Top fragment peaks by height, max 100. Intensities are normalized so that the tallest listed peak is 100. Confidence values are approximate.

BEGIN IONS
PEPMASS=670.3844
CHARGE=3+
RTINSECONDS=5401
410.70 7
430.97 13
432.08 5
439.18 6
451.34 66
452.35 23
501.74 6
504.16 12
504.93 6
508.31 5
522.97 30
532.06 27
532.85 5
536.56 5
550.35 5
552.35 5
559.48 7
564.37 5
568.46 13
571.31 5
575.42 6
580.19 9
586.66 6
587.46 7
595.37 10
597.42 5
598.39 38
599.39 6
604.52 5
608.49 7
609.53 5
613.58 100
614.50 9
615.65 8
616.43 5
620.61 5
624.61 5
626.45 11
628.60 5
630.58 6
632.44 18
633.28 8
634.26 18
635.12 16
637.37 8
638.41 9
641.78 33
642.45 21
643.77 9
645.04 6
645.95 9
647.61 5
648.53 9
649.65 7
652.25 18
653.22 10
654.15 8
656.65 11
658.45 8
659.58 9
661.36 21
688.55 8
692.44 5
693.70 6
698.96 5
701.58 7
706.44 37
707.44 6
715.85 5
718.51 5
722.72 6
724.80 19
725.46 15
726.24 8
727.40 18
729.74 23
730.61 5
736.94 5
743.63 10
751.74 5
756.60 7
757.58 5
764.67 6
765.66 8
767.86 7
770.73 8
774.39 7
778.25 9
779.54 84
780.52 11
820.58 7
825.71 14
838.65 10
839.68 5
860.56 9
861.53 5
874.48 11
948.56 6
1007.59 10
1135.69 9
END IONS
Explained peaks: 451.34 (y1), 598.39 (y2), 727.40 (y3), 874.48 (y4), 860.56 (b5), 430.97 (b5++), 1007.59 (b6), 504.16 (b6++), 1135.69 (b7), 568.46 (b7++), 641.78 (b8++), 706.44 (b9++), 452.35 (y1 isotope), 599.39 (y2 isotope), 861.53 (b5 isotope)
Assignment: [TMTpro]-ITNNLFQFEFK[TMTpro]
Chance of being right: 0.90
PTMs: a TMTpro tag on the N-terminus and a TMTpro tag on K11
Chemical formula: C83[13C]14H147N17[15N]4O24
Calculated mass: 2008.1279 Da
Cleavages seen: 6 of 10
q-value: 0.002
Protein: Leucine-zipper-like transcriptional regulator 1 (LZTR1, Q8N653)
Location: 251-261

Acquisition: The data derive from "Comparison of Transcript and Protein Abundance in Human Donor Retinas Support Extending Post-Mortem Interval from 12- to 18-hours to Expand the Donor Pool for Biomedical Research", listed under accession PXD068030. Sample origin: Homo sapiens. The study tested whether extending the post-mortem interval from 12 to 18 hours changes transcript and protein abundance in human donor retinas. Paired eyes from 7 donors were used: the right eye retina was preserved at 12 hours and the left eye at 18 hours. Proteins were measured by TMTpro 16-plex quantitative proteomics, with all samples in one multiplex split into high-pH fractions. Recorded for this sample: material: retina (macular punch inferior to fovea); mixed in multiplex: post-mortem interval 12 h and 18 h, 7 donors; fraction: high pH fraction 34% acetonitrile. Protein digestion was performed with trypsin. Spectra were acquired by CID fragmentation; the instrument was Orbitrap Eclipse. The fragment scans are low resolution (about ±0.5 m/z).